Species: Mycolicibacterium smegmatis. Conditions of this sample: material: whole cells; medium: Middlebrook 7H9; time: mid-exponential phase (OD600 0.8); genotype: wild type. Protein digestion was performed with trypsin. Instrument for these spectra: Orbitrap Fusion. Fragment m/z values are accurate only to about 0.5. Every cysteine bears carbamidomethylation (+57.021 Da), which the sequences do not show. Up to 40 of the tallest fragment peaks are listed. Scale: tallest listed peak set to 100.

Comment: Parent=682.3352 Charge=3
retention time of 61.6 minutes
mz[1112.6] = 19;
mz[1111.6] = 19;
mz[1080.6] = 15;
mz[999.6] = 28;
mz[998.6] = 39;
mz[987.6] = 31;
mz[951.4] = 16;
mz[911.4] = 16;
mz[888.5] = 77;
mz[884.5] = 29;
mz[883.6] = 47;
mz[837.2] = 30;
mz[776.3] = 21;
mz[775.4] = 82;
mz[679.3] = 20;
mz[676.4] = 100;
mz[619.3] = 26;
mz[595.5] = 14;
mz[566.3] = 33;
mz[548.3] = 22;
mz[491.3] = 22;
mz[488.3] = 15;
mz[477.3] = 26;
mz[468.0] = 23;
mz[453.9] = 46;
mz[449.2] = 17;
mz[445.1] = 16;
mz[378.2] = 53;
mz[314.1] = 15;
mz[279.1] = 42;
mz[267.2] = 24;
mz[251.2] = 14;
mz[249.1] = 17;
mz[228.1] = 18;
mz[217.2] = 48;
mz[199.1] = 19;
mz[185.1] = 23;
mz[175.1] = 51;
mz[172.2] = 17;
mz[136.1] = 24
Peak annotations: 175.1 y1; 566.3 y4; 679.3 y5; 883.6 y7; 998.6 y8; 1111.6 y9; 837.2 y14^2; 468.0 b8^2; 217.2 a2; 548.3 y4-H2O or b14^3; 676.4 prec-H2O^3; 136.1 imm. Y; 884.5 y7 isotope; 999.6 y8 isotope
Best match: MLQHETGHLDGFLYLDR
Confidence in the match: 90%
Modifications: none | Formula: C91H137N25O27S | Precursor mass error: +0.1 ppm | Cleavages seen: 7 of 16 | Precursor neutral mass: 2043.984 Da | Order taken from the database: M1-Q3, H4-H8, G11-F12, Y14-D16